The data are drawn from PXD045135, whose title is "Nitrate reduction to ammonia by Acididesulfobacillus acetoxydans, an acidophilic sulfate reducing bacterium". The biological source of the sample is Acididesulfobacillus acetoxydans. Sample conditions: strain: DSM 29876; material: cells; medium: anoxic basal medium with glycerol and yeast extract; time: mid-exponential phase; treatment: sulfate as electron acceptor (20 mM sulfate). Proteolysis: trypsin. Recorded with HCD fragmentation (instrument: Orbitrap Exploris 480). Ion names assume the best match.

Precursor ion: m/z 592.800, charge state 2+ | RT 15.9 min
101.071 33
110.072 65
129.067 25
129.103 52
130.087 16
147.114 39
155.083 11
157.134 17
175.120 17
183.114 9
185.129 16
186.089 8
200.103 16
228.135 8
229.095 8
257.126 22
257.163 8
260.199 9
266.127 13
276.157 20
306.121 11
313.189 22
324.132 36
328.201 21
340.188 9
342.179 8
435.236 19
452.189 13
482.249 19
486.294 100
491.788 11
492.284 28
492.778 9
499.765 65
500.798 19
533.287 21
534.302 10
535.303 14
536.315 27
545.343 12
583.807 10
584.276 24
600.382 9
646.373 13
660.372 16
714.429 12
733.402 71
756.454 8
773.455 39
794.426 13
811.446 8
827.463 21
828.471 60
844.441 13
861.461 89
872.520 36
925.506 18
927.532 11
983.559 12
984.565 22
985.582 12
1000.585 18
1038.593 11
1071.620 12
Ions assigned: 175.120: y1 +R | 533.287: y4 +WAT | 646.373: y5 +L | 733.402: y6 +S | 861.461: y7 +Q | 499.765: y8^2 +H | 324.132: b3 +DAH | 452.189: b4 +Q | 844.441: y7-NH3 | 306.121: b3-H2O | 101.071: imm. Q | 110.072: imm. H
Top candidate: DAHQSLWATR
Certainty: very strong, 99%
Modified residues: none; Theoretical neutral mass: 1183.5734 Da; Intensity explained: 31%; Bond coverage: 6 of 9; From protein: Acetyl-CoA carboxylase (DEACI_2500, A0A8S0WGS3); Protein positions: 13-22; Protein's organism: Acididesulfobacillus acetoxydans; Measured neutral mass: 1183.585 Da
Further peaks fit a co-eluting peptide: LAQVLDRELK (2+, m/z 592.86): 147.114: y1 | 185.129: b2 | 260.199: y2 | 313.189: b3 | 545.343: y4 | 660.372: y5 | 773.455: y6 | 872.520: y7 | 1000.585: y8 | 1071.620: y9